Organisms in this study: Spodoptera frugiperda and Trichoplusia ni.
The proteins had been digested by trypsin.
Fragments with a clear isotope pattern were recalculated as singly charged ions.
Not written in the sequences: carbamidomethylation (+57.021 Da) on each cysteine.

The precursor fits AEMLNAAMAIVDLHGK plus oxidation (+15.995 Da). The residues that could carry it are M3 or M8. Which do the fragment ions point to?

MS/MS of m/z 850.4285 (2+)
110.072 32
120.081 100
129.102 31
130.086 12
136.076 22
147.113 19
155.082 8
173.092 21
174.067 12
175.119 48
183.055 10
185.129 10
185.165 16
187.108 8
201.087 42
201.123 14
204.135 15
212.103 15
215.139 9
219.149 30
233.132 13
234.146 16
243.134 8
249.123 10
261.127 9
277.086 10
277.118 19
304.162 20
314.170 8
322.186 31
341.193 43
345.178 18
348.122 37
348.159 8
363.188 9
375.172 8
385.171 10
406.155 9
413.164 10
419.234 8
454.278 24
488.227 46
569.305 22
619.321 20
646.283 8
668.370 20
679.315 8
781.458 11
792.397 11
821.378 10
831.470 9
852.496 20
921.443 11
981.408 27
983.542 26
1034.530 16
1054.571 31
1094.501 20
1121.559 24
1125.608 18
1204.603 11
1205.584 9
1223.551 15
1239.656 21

M3 carries the modification: AEM(+15.99)LNAAMAIVDLHGK. Localization to M3 is in line with b3 at 348.122, y9 at 983.542 and y10 at 1054.571; localization to M8 is not.

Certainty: near certain
Assignments: 110.072 -> immonium H, 129.102 -> y1-18, 130.086 -> y1-17, 147.113 -> y1, 173.092 -> a2, 187.108 -> y2-17, 201.087 -> b2, 204.135 -> y2, 341.193 -> y3, 348.122 -> b3, 375.172 -> int M(+15.99)LN, 454.278 -> y4, 569.305 -> y5, 646.283 -> b6, 668.370 -> y6, 781.458 -> y7, 852.496 -> y8, 983.542 -> y9, 1054.571 -> y10, 1125.608 -> y11, 1239.656 -> y12